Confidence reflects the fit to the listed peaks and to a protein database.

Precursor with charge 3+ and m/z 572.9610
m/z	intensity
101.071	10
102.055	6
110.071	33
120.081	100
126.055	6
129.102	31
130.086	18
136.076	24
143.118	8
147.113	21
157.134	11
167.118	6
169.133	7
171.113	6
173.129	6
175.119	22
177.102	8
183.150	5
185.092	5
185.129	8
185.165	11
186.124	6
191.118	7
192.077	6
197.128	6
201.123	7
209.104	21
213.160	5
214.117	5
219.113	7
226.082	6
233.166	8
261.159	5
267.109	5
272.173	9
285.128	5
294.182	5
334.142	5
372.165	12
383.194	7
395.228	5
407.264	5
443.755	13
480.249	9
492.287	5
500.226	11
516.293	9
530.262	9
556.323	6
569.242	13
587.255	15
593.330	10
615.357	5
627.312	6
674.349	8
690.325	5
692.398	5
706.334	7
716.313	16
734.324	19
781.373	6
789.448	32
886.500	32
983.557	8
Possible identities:
#1 AHYQSFPPPVADFIK: 99%
Backbone bonds with an ion: 11 of 14
Measured neutral mass: 1715.861 Da
Annotation: immonium Q at 101.071, immonium H at 110.071, immonium F at 120.081, y1-H2O at 129.102, y1-NH3 at 130.086, immonium Y at 136.076, VA-CO internal at 143.118, y1 at 147.113, PV-CO internal at 169.133, VA internal at 171.113, PV internal at 197.128, b2 at 209.104, FI-CO internal at 233.166, FI internal at 261.159, b5-H2O^2+ at 285.128, PPV internal at 294.182, ADF internal at 334.142, b3 at 372.165, PVAD internal at 383.194, y7^2+ at 395.228, y3 at 407.264, y8^2+ at 443.755, y9^2+ at 492.287, b4 at 500.226, PVADF internal at 530.262, b5-H2O at 569.242, b5 at 587.255, y5 at 593.330, PPVADF internal at 627.312, y6 at 692.398, a6 at 706.334, b6-H2O at 716.313, b6 at 734.324, y7 at 789.448, y8 at 886.500, y9 at 983.557

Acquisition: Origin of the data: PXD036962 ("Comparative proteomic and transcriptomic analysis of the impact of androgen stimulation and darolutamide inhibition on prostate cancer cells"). Source organism: Homo sapiens. Androgen-sensitive VCaP prostate cancer cells were stimulated with the synthetic androgen R1881 and treated with the AR antagonist darolutamide, and profiled by label-free proteomics at two time points. The study compares protein responses with transcript responses to androgen stimulation and AR inhibition. Recorded for this sample: strain: VCaP; material: prostate cancer cell line. Proteolysis was carried out with trypsin. Fragmentation: HCD; instrument: Q Exactive Plus.